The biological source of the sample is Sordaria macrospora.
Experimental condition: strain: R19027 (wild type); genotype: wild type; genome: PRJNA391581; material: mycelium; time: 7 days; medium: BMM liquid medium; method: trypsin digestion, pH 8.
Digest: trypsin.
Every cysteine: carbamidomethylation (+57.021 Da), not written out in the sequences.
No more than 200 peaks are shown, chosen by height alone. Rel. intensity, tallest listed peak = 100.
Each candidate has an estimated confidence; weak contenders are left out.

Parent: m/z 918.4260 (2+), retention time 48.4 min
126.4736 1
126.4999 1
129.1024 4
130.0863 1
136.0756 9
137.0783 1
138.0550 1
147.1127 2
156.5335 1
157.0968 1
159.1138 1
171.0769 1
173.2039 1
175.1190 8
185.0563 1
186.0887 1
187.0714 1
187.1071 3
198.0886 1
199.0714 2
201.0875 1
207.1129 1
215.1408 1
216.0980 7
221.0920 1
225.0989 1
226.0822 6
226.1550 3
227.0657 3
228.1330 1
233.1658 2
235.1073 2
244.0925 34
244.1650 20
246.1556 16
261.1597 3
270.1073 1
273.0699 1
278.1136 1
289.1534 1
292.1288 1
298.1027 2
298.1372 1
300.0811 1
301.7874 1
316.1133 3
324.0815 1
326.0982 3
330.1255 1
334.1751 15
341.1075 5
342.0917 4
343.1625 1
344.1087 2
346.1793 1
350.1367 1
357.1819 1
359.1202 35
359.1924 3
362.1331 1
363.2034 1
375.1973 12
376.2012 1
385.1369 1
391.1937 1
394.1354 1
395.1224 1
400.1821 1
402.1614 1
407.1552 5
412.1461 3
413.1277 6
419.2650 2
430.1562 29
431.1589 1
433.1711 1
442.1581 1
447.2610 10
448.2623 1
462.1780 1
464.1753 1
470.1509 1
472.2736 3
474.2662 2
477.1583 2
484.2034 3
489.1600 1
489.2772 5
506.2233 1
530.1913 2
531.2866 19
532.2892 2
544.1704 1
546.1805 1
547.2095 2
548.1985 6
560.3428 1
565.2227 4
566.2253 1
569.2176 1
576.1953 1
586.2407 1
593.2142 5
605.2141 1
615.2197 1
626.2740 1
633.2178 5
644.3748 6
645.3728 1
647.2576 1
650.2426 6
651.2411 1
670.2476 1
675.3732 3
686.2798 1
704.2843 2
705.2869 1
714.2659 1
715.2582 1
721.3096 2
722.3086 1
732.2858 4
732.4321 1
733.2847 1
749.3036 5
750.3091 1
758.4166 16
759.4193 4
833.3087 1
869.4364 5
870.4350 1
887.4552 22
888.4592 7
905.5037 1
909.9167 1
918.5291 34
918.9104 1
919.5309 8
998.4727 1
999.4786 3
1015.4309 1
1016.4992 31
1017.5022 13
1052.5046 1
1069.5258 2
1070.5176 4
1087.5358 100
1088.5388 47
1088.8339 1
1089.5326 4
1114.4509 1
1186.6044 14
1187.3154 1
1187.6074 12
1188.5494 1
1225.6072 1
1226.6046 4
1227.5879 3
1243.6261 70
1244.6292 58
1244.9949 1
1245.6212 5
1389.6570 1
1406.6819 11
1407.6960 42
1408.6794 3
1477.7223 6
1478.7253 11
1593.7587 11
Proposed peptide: NEDAYGVAEENLGVEAR (confident)
Calculated monoisotopic mass: 1834.8333 Da; Precursor mass error: +2.2 ppm; Explained intensity: 72%; From protein: Carbonic anhydrase (SMACR_03179, A0A8S9A483); Measured neutral mass: 1834.837 Da; Order taken from the database: N1-E2
Labelled peaks: int GV-CO 129.1024, immonium Y 136.0756, immonium Y isotope 137.0783, int GV 157.0968, y1 175.1190, int DA 187.0714, int AE 201.0875, int AY-CO 207.1129, a2 216.0980, int YG 221.0920, b2-H2O 226.0822, b2-NH3 227.0657, int NL 228.1330, int AY 235.1073, b2 244.0925, y2 246.1556, int AYG 292.1288, int EDA-H2O 298.1027, int EDA 316.1133, b3-H2O 341.1075, b3-NH3 342.0917, int DAY 350.1367, b3 359.1202, y3 375.1973, y3 isotope 376.2012, int AYGV 391.1937, a4 402.1614, int DAYG 407.1552, b4-H2O 412.1461, b4-NH3 413.1277, b4 430.1562, b4 isotope 431.1589, y4 474.2662, y5 531.2866, y5 isotope 532.2892, a5 565.2227, a5 isotope 566.2253, b5-NH3 576.1953, b5 593.2142, b6-NH3 633.2178, y6 644.3748, y6 isotope 645.3728, b6 650.2426, b6 isotope 651.2411, a7 721.3096, a7 isotope 722.3086, b7-NH3 732.2858, b7-NH3 isotope 733.2847, b7 749.3036, b7 isotope 750.3091, y7 758.4166, y7 isotope 759.4193, y8-H2O 869.4364, y8-H2O isotope 870.4350, y8 887.4552, y8 isotope 888.4592, prec-NH3++ 909.9167, y9-NH3 999.4786, y9 1016.4992, y9 isotope 1017.5022, y10-H2O 1069.5258, y10-NH3 1070.5176, y10 1087.5358, y10 isotope 1088.5388, y10 2nd isotope 1089.5326, y11 1186.6044, y11 isotope 1187.6074, y12-H2O 1225.6072, y12-NH3 1226.6046, y12 1243.6261, y12 isotope 1244.6292, y13-NH3 1389.6570, y13 1406.6819, y14 1477.7223